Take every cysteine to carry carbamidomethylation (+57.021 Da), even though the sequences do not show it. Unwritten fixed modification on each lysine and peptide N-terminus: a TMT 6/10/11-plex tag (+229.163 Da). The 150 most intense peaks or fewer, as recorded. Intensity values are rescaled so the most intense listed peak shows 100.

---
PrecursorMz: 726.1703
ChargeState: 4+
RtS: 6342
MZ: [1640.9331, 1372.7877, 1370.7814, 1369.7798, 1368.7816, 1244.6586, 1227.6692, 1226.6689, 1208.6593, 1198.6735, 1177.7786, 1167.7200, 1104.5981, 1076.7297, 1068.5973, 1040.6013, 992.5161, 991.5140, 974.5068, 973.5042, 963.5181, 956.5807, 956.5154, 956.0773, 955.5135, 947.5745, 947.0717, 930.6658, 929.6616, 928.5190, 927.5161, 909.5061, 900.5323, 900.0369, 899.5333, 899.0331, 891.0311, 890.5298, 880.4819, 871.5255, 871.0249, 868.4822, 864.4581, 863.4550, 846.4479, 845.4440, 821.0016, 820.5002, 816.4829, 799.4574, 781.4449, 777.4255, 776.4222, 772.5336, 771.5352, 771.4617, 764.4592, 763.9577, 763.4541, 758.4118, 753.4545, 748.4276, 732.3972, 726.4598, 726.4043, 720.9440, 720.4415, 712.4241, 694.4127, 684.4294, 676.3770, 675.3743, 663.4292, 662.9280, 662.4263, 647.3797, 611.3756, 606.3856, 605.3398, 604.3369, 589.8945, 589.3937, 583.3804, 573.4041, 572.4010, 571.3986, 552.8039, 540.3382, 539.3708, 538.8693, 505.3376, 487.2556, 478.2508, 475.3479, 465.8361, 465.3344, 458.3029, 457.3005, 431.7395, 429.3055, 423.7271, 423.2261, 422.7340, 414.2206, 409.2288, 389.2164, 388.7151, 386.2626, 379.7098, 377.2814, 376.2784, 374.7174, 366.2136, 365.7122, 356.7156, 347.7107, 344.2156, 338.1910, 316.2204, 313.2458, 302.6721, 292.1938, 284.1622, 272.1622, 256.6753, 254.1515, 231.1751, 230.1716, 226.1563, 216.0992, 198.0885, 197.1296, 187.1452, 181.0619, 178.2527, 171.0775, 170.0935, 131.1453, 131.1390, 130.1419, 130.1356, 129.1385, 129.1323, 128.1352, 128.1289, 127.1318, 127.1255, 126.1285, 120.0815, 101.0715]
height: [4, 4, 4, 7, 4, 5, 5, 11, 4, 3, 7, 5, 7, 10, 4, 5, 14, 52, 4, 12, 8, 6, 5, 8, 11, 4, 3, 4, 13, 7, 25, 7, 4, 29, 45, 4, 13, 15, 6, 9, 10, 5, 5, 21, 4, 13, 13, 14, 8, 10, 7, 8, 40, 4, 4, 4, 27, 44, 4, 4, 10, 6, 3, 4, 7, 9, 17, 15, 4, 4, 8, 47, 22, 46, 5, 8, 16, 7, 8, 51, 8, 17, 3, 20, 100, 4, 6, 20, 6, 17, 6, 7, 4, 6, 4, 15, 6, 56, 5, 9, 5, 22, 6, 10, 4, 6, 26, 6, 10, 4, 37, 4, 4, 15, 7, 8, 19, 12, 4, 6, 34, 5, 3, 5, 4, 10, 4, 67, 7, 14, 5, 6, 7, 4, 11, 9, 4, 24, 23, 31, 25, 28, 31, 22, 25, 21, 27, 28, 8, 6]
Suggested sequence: NLM(+15.99)ATSQIGTLSDFTFKPVK
Confidence: 99%
PTMs: oxidation on M3
Molecular formula: C123[13C]12H220N27[15N]3O37S
Theoretical neutral mass: 2900.6290 Da
Precursor error: +8.0 ppm
Matched intensity: 79%
Cleavages seen: 19 of 19
Taxon: Desulfitobacterium hafniense
Residues whose order the peaks leave open: none
Explained peaks:
101.0715,imm Q
120.0815,imm F
126.1285,tag reporter
127.1255,tag reporter
127.1318,tag reporter
128.1289,tag reporter
128.1352,tag reporter
129.1323,tag reporter
129.1385,tag reporter
130.1356,tag reporter
130.1419,tag reporter
131.1390,tag reporter
131.1453,tag reporter
197.1296,internal-PV
198.0885,internal-SQ-H2O
216.0992,internal-SQ
230.1716,cleaved tag
231.1751,cleaved tag 13C
254.1515,internal-IGT-H2O
272.1622,internal-IGT
316.2204,a1
344.2156,b1
376.2784,y1
377.2814,y1 13C
429.3055,a2
457.3005,b2
458.3029,b2 13C
465.3344,y4++
465.8361,y4++ 13C
475.3479,y2
505.3376,internal-FK
538.8693,y5++
539.3708,y5++ 13C
540.3382,b3-CH4SO
572.4010,y3
573.4041,y3 13C
589.3937,y6++
589.8945,y6++ 13C
604.3369,b3
605.3398,b3 13C
606.3856,internal-TFK
611.3756,b4-CH4SO
647.3797,a4
662.9280,y7++
663.4292,y7++ 13C
675.3743,b4
676.3770,b4 13C
712.4241,b5-CH4SO
720.4415,y8++
720.9440,y8++ 13C
748.4276,a5
753.4545,internal-FTFK
758.4118,b5-H2O
763.9577,y9++
764.4592,y9++ 13C
776.4222,b5
777.4255,b5 13C
799.4574,b6-CH4SO
820.5002,y10++
821.0016,y10++ 13C
845.4440,b6-H2O
846.4479,b6-H2O 13C
863.4550,b6
864.4581,b6 13C
871.0249,y11++
871.5255,y11++ 13C
890.5298,y12-H2O++
891.0311,y12-H2O++ 13C
899.5333,y12++
900.0369,y12++ 13C
900.5323,y12++ 13C2
927.5161,b7-CH4SO
928.5190,b7-CH4SO 13C
929.6616,y4
930.6658,y4 13C
947.0717,y13-H2O++
947.5745,y13-H2O++ 13C
956.0773,y13++
956.5807,y13++ 13C
963.5181,a7
973.5042,b7-H2O
974.5068,b7-H2O 13C
991.5140,b7
992.5161,b7 13C
1040.6013,b8-CH4SO
1076.7297,y5
1104.5981,b8
1177.7786,y6
1198.6735,b10-CH4SO
1244.6586,b10-H2O

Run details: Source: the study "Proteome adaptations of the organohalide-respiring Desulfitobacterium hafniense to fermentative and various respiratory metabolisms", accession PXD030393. Species of origin: Desulfitobacterium hafniense DCB-2. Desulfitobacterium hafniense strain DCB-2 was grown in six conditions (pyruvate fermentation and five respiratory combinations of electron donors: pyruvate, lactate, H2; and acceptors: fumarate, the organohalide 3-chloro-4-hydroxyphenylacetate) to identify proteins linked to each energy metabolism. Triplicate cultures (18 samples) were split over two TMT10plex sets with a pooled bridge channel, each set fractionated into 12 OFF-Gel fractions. The enzyme used for digestion was trypsin. Acquired on Orbitrap Fusion Lumos with HCD.